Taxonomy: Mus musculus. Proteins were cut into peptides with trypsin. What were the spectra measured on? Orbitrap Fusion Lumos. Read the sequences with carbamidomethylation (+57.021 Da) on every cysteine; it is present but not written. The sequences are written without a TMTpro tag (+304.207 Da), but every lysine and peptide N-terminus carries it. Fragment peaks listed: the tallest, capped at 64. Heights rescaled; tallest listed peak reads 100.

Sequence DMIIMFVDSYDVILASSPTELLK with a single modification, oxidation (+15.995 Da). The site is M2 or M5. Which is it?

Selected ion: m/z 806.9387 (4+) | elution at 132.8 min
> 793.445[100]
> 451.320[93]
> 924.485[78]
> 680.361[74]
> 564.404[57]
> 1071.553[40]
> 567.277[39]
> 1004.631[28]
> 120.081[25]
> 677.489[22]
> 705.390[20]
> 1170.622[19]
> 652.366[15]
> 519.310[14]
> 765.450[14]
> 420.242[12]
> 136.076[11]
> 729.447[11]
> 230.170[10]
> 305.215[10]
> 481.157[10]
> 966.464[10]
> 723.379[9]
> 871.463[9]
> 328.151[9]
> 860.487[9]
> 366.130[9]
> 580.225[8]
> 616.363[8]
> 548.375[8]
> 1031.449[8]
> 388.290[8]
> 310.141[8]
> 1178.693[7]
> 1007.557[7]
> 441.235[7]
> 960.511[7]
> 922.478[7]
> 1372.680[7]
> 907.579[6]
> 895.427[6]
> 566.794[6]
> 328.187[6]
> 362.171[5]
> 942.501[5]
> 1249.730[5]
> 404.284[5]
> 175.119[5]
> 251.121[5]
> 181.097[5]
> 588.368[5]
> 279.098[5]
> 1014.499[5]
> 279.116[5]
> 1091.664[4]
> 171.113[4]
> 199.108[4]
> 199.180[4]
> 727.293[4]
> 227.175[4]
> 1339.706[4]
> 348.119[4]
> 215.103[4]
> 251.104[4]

What is seen for b2 at 567.277, b3 at 680.361 and b4 at 793.445 fits M2 and does not fit M5. The location is M2: DM[+15.9949]IIMFVDSYDVILASSPTELLK.

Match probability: 0.99
Peak annotations:
y1: 451.320
y2: 564.404
y3: 677.489
y5: 907.579
y6: 1004.631
y7: 1091.664
y8: 1178.693
y9: 1249.730
b1: 420.242
b2: 567.277
b3: 680.361
b4: 793.445
b5: 924.485
b6: 1071.553
b7: 1170.622
b9: 1372.680
y9-H2O^2+: 616.363
y11-H2O^2+: 729.447
b5-CH4SO: 860.487
b6-CH4SO: 1007.557
a3: 652.366
a4: 765.450
internal-PT-CO: 171.113
internal-PT-H2O: 181.097
internal-PT: 199.108
internal-II-CO: 199.180
internal-VD: 215.103
internal-II: 227.175
internal-SY: 251.104
internal-MF-CO: 251.121
internal-YD: 279.098
internal-MF: 279.116
internal-PTE-H2O: 310.141
internal-PTE: 328.151
internal-DVI: 328.187
internal-DSY-H2O: 348.119
internal-FVD: 362.171
internal-DSY: 366.130
internal-PTEL: 441.235
internal-DSYD: 481.157
Imm-F: 120.081
Imm-Y: 136.076
tag ion: 305.215